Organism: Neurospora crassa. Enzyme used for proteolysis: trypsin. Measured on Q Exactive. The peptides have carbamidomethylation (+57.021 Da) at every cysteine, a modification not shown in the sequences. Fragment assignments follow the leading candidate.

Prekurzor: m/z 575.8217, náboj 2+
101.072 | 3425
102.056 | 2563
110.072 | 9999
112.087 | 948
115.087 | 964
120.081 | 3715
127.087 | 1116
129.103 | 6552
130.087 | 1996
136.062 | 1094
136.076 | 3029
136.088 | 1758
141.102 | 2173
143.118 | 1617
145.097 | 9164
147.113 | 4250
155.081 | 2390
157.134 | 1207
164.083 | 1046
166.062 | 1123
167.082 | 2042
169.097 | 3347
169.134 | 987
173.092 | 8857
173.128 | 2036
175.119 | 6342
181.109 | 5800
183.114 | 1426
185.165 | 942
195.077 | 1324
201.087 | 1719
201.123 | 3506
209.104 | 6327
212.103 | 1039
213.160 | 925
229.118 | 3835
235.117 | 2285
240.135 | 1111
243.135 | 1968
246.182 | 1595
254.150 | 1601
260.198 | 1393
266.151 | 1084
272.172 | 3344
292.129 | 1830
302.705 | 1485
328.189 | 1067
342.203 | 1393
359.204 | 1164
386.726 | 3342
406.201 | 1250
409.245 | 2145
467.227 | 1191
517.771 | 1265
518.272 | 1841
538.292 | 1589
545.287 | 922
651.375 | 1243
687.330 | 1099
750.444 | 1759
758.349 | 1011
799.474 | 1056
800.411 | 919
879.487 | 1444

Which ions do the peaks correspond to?
| m/z | ion |
|---|---|
| 147.113 | y1 |
| 246.182 | y2 |
| 409.245 | y3 |
| 538.292 | y4 |
| 651.375 | y5 |
| 750.444 | y6 |
| 879.487 | y7 |
| 173.092 | b2 |
| 129.103 | y1-H2O |
| 130.087 | y1-NH3 |
| 155.081 | b2-H2O |
| 254.150 | b3-H2O |
| 145.097 | a2 |
| 328.189 | int(VEV) |
| 342.203 | int(EVI) |
| 406.201 | int(IEY) |
| 102.056 | immonium E |
| 136.076 | immonium Y |

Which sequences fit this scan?
1. TAVEVIEYVK - 0.99

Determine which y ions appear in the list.
y1, y2, y3, y4, y5, y6 and y7.

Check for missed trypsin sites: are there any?
Missed sites: 0.